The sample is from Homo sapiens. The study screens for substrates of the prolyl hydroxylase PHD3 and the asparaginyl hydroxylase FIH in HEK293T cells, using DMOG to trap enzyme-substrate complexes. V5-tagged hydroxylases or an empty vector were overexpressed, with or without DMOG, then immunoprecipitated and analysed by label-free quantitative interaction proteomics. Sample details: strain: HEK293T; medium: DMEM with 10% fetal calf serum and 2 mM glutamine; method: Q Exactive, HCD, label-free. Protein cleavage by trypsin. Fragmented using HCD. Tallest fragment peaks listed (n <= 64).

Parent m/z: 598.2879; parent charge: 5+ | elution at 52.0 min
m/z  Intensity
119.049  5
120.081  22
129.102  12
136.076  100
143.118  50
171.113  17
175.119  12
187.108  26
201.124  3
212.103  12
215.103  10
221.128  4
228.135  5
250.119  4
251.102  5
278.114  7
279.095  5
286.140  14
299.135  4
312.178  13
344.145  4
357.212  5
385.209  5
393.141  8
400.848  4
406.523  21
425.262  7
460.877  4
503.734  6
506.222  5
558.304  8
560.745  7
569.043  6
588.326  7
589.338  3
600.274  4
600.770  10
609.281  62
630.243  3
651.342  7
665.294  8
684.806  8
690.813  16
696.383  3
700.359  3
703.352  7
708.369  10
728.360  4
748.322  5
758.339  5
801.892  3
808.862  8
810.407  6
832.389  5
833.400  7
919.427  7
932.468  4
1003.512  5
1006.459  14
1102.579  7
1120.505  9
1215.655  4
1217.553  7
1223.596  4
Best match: GLDVEDVKFVINYDYPNSSEDYIHR - 99%
Modified residues: none
Elemental formula: C134H195N33O45
Calculated monoisotopic mass: 2986.3985 Da
Intensity explained: 80%
Protein: Probable ATP-dependent RNA helicase DDX5 (DDX5, P17844)
Residues: 404-428
Protein's organism: Homo sapiens
Marked peaks:
175.119	y1
312.178	y2
425.262	y3
588.326	y4
703.352	y5
832.389	y6
919.427	y7
1006.459	y8
503.734	y8^2
1120.505	y9
1217.553	y10
609.281	y10^2
406.523	y10^3
690.813	y11^2
460.877	y11^3
748.322	y12^2
171.113	b2
286.140	b3
385.209	b4
1003.512	b9
1102.579	b10
1215.655	b11
600.274	y10-H2O^2
600.770	y10-NH3^2
143.118	a2
357.212	a4
187.108	internal DV-CO
212.103	internal PN
215.103	internal DV
228.135	internal IN
250.119	internal NY-CO
251.102	internal YD-CO
278.114	internal NY
279.095	internal YD
299.135	internal PNS
344.145	internal DVE
393.141	internal NYD
506.222	internal INYD
120.081	immonium F
136.076	immonium Y